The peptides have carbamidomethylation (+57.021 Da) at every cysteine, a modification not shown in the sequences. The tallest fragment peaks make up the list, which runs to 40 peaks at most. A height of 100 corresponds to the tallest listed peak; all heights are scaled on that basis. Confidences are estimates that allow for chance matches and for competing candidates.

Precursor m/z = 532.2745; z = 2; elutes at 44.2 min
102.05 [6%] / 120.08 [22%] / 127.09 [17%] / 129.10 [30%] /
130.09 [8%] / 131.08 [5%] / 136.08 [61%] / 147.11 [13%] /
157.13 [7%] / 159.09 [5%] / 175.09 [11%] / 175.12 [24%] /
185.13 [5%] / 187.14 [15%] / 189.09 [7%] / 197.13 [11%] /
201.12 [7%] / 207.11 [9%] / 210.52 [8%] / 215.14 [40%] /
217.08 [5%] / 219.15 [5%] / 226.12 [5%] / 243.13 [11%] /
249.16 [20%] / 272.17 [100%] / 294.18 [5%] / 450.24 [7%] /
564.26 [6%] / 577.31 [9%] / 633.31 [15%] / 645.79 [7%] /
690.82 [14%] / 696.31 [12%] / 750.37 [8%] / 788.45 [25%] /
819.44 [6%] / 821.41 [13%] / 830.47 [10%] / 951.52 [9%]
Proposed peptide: ELASYLDPR
P(correct): 0.99
Next best: none close
Modified residues: none
Error: -0.1 ppm
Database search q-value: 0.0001
From protein: 45 kDa calcium-binding protein (LOC116293899, A0A6P8HX42)
Observed mass: 1062.534 Da
What each peak is:
102.05 [6%] a1+ / 120.08 [22%] ? / 127.09 [17%] ? / 129.10 [30%] ? /
130.09 [8%] ? / 131.08 [5%] ? / 136.08 [61%] imm. Y / 147.11 [13%] ? /
157.13 [7%] int LA-CO / 159.09 [5%] ? / 175.09 [11%] ? / 175.12 [24%] y1+ /
185.13 [5%] int LA / 187.14 [15%] ? / 189.09 [7%] ? / 197.13 [11%] ? /
201.12 [7%] ? / 207.11 [9%] ? / 210.52 [8%] ? / 215.14 [40%] a2+ /
217.08 [5%] ? / 219.15 [5%] ? / 226.12 [5%] ? / 243.13 [11%] b2+ /
249.16 [20%] ? / 272.17 [100%] y2+ / 294.18 [5%] ? / 450.24 [7%] ? /
564.26 [6%] b5+ / 577.31 [9%] ? / 633.31 [15%] ? / 645.79 [7%] ? /
690.82 [14%] ? / 696.31 [12%] ? / 750.37 [8%] y6+ / 788.45 [25%] ? /
819.44 [6%] ? / 821.41 [13%] y7+ / 830.47 [10%] ? / 951.52 [9%] ?

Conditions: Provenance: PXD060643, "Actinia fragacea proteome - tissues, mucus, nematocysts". Sample: Actinia fragacea. Experimental condition: material: nematocysts; extract: SDT buffer protein extract, trypsin digest. The protease used was trypsin. The instrument in this experiment was Q Exactive HF.